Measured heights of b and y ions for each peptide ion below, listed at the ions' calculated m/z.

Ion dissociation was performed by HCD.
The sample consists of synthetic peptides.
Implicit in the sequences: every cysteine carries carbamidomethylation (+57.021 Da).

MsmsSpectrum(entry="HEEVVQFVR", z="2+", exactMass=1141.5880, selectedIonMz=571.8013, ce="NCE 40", peak_list=[(1005.536, 0.43, "y8+"), (876.494, 0.43, "y7+"), (747.451, 0.18, "y6+"), (648.383, 0.13, "y5+"), (594.288, 0.06, "b5+"), (549.314, 0.10, "y4+"), (495.220, 0.06, "b4+"), (421.256, 0.06, "y3+"), (396.151, 0.12, "b3+"), (274.187, 0.04, "y2+"), (267.109, 0.47, "b2+"), (248.114, 0.04, "b4++"), (175.119, 1.00, "y1+")])

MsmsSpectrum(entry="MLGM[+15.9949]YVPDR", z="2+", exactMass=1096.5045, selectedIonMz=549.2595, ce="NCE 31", peak_list=[(966.471, 0.13, "y8+"), (853.387, 1.00, "y7+"), (796.366, 0.10, "y6+"), (711.320, 0.03, "b6+"), (649.330, 0.58, "y5+"), (612.252, 0.03, "b5+"), (486.267, 0.26, "y4+"), (483.739, 0.09, "y8++"), (449.189, 0.08, "b4+"), (427.197, 0.05, "y7++"), (398.687, 0.09, "y6++"), (387.199, 0.71, "y3+"), (302.153, 0.18, "b3+"), (290.146, 0.01, "y2+"), (245.132, 0.25, "b2+"), (175.119, 0.18, "y1+")])

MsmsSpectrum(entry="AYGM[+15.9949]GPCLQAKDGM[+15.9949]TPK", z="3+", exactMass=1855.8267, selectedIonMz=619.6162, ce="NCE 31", peak_list=[(1104.572, 0.03, "y10+"), (991.488, 0.06, "y9+"), (893.402, 0.04, "y16++"), (863.429, 0.10, "y8+"), (811.870, 0.83, "y15++"), (792.392, 0.07, "y7+"), (783.360, 0.14, "y14++"), (709.842, 1.00, "y13++"), (681.331, 0.30, "y12++"), (664.297, 0.12, "y6+"), (632.805, 0.06, "y11++"), (552.790, 0.06, "y10++"), (549.270, 0.10, "y5+"), (496.247, 0.03, "y9++"), (439.165, 0.05, "b4+"), (396.700, 0.02, "y7++"), (345.213, 0.04, "y3+"), (292.129, 0.26, "b3+"), (244.166, 0.23, "y2+"), (235.108, 0.25, "b2+"), (147.113, 0.07, "y1+")])

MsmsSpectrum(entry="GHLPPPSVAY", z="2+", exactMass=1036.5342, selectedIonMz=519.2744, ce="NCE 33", peak_list=[(856.468, 0.10, "b9+"), (785.430, 0.31, "b8+"), (730.377, 0.05, "y7+"), (686.362, 0.45, "b7+"), (633.324, 0.07, "y6+"), (502.277, 0.12, "b5+"), (405.224, 0.09, "b4+"), (393.219, 0.03, "b8++"), (343.685, 0.10, "b7++"), (308.172, 0.11, "b3+"), (300.169, 0.06, "b6++"), (253.118, 0.54, "y2+"), (251.642, 0.04, "b5++"), (195.088, 0.10, "b2+"), (182.081, 1.00, "y1+")])

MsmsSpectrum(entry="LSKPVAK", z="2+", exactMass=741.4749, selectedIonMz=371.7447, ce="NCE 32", peak_list=[(629.398, 0.54, "y6+"), (596.377, 0.01, "b6+"), (542.366, 0.18, "y5+"), (525.340, 0.02, "b5+"), (426.271, 0.01, "b4+"), (414.271, 1.00, "y4+"), (329.218, 0.01, "b3+"), (317.218, 0.06, "y3+"), (315.203, 0.08, "y6++"), (271.687, 0.02, "y5++"), (263.173, 0.03, "b5++"), (218.150, 0.33, "y2+"), (207.639, 0.01, "y4++"), (201.123, 0.07, "b2+"), (147.113, 0.17, "y1+")])